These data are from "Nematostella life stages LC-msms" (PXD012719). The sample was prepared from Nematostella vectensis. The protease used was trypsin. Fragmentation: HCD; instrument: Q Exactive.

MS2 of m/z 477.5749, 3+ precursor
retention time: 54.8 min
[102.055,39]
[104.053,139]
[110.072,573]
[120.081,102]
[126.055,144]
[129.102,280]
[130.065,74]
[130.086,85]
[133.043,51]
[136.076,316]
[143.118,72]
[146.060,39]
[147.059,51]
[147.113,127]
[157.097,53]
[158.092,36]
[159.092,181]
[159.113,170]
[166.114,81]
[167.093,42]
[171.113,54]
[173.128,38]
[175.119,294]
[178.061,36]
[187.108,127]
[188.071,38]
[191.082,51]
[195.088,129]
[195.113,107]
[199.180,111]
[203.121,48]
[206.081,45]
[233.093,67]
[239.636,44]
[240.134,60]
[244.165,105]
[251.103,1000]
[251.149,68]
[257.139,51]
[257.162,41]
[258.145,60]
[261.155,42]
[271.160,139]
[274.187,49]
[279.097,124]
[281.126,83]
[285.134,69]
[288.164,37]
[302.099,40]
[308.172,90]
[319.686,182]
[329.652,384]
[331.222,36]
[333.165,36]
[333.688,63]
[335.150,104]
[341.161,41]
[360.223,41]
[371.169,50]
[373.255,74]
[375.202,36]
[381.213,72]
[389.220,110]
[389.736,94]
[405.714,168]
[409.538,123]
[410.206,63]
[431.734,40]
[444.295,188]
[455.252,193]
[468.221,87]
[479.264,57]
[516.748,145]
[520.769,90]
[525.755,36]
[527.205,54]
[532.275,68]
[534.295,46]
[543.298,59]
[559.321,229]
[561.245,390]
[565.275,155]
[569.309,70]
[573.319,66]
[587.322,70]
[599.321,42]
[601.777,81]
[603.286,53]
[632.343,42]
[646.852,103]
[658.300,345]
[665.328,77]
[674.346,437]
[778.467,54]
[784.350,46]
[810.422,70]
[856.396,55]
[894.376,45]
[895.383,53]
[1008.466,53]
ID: VSPPPPPTPPEC(+57.02)R (prob. 99%)
Modifications: carbamidomethylation on C12 | Error: +0.3 ppm | Explained intensity: 25% | Bond coverage: 7 of 12 | Protein: UMOD/GP2/OIT3-like D8C domain-containing protein (NEMVEDRAFT_v1g239786, A7RPI5) | Precursor neutral mass: 1429.703 Da | Order not fixed by the main ion series: V1-S2, P7-T8, P10-E11
Assigned peaks: immonium E at 102.055 | immonium C(cam) at 133.043 | y1-NH3 at 158.092 | a2 at 159.113 | y1 at 175.119 | b2 at 187.108 | y4^2 at 281.126 | y5^2 at 329.652 | y2 at 335.150 | y6-H2O^2 at 371.169 | b4 at 381.213 | internal PPPP at 389.220 | y8-H2O^2 at 468.221 | y9-H2O^2 at 516.748 | y9^2 at 525.755 | y4 at 561.245 | y10-H2O^2 at 565.275 | internal PPPPPT at 587.322 | y5 at 658.300 | y7 at 856.396